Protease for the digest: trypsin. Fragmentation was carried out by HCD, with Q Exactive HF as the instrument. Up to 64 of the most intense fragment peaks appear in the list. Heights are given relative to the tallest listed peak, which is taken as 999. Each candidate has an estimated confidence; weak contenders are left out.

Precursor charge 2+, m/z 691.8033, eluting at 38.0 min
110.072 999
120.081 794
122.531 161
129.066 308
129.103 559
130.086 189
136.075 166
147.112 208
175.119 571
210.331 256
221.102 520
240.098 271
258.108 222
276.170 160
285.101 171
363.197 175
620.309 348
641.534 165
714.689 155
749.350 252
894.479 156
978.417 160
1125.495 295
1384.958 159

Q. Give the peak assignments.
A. 175.119 -> y1 | 363.197 -> y3 | 620.309 -> y5 | 749.350 -> y6 | 978.417 -> y8 | 1125.495 -> y9 | 258.108 -> b2 | 240.098 -> b2-H2O | 120.081 -> F immonium

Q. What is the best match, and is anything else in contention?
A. EQFNDEAWTSR
Reliability: high